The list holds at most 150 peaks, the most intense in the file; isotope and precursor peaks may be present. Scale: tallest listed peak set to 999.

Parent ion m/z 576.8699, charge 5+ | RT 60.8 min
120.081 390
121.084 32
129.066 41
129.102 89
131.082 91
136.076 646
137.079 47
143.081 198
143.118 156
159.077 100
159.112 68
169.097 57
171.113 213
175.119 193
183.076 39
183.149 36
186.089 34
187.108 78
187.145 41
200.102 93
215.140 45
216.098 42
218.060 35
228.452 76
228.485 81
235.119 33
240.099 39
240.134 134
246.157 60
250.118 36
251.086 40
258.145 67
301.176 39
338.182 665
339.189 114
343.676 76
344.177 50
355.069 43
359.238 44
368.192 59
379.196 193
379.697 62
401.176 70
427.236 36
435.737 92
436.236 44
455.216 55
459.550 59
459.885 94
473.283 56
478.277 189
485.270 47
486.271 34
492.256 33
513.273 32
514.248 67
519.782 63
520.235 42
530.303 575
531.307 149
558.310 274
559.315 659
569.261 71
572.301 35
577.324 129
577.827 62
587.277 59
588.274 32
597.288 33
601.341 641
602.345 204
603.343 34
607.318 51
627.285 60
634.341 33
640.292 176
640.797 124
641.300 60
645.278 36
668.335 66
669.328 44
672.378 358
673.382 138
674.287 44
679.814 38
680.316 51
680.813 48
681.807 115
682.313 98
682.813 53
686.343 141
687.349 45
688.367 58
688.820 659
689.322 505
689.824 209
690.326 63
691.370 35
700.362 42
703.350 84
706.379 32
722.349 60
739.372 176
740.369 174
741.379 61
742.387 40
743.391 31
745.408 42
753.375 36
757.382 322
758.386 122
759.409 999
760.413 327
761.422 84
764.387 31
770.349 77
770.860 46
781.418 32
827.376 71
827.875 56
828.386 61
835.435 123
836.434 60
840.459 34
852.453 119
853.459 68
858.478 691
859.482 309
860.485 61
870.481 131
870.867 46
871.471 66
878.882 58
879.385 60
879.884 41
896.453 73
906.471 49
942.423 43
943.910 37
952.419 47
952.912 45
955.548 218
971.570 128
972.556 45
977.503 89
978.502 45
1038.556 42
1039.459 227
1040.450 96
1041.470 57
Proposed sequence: AAGSPHLTLEFCNYPSSMRDHIDYR
Estimated probability: 99%
Lower-ranked matches: nothing close
Modifications: none
Calculated monoisotopic mass: 2879.3119 Da
Intensity explained: 29%
Bond coverage: 12 of 24
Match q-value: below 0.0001
Taxon: Homo sapiens
Peak assignments: 120.081 (immonium F), 121.084 (immonium F isotope), 136.076 (immonium Y), 137.079 (immonium Y isotope), 143.081 (b2), 175.119 (y1), 200.102 (b3), 216.098 (internal AGS), 235.119 (y5+++), 338.182 (y2), 368.192 (b8++), 401.176 (y6-NH3++), 459.550 (y11+++), 459.885 (y11+++ isotope), 640.292 (y10++), 640.797 (y10++ isotope), 641.300 (y10++ 2nd isotope), 674.287 (internal PSSMRD), 679.814 (y11-H2O++), 680.316 (y11-H2O++ isotope), 680.813 (y11-H2O++ 2nd isotope), 688.820 (y11++), 689.322 (y11++ isotope), 689.824 (y11++ 2nd isotope), 690.326 (y11++ 3rd isotope), 703.350 (y5), 770.349 (y12++), 827.376 (y13++), 827.875 (y13++ isotope), 878.882 (y14++), 879.385 (y14++ isotope), 879.884 (y14++ 2nd isotope), 952.419 (y15++), 952.912 (y15++ isotope), 977.503 (b10), 978.502 (b10 isotope)
Probable second peptide in the scan: VASVSQNAIVSAAGNIAR (3+, m/z 576.65): 171.113 (b2), 246.157 (y2), 258.145 (b3), 359.238 (y3), 473.283 (y4), 530.303 (y5), 572.301 (b6), 601.341 (y6), 672.378 (y7), 686.343 (b7), 757.382 (b8), 759.409 (y8), 858.478 (y9)

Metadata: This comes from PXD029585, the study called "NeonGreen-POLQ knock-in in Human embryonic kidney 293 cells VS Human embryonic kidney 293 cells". The biological material was derived from Homo sapiens. Conditions of this sample: strain: HEK-293T; material: nuclear extract; extract: mNeonGreen-Trap immunoprecipitation. Enzymatic digestion was performed using trypsin. How were the spectra acquired? On Orbitrap Exploris 480, using HCD.